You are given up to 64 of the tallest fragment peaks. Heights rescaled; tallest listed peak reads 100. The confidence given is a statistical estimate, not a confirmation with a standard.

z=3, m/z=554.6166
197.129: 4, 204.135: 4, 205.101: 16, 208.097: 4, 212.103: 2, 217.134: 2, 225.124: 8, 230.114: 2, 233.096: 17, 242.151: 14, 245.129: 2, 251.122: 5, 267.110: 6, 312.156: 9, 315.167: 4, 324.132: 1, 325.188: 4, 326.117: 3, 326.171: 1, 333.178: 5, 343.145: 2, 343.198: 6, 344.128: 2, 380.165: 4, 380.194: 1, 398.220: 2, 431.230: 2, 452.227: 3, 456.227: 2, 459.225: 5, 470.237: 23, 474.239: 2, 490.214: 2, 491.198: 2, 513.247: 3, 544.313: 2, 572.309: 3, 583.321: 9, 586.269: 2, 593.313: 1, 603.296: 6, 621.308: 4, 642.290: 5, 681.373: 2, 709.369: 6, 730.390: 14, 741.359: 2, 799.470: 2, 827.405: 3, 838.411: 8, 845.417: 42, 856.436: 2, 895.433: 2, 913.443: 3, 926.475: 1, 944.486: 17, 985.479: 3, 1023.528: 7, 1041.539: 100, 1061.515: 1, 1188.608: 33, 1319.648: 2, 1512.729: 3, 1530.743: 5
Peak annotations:
204.135	y2
333.178	y3
470.237	y4
583.321	y5
730.390	y6
845.417	y7
944.486	y8
1041.539	y9
1188.608	y10
1319.648	y11
242.151	b2
343.198	b3
474.239	b4
621.308	b5
315.167	y3-H2O
452.227	y4-H2O
827.405	y7-H2O
926.475	y8-H2O
1023.528	y9-H2O
1530.743	y13-H2O
225.124	b2-NH3
325.188	b3-H2O
326.171	b3-NH3
456.227	b4-H2O
603.296	b5-H2O
1061.515	b9-H2O
593.313	a5
197.129	internal PV
205.101	internal TM-CO
212.103	internal QT-H2O
217.134	internal FP-CO
230.114	internal QT
233.096	internal TM
245.129	internal FP
267.110	internal HE
312.156	internal PVD
324.132	internal HEG
380.165	internal TMF
380.194	internal IHE
398.220	internal FIH
459.225	internal FPVD
513.247	internal DFIH
572.309	internal PVDFI
709.369	internal PVDFIH
Best candidate: LQTMFPVDFIHEGK 99%
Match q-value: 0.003
Source protein: Acetyl-CoA carboxylase (ACC1, Q00955)
Termini: one end was not made by the enzyme
Residues whose order the peaks leave open: L1-Q2, G13-K14

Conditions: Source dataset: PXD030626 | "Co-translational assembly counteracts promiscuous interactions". Sample source (organism): Saccharomyces cerevisiae. Conditions of this sample: material: affinity pull-down eluate. Proteins were cut into peptides with trypsin. Measured on Orbitrap Fusion Lumos. The peak lists were processed by MaxQuant, which moves fragments of known charge to their 1+ m/z.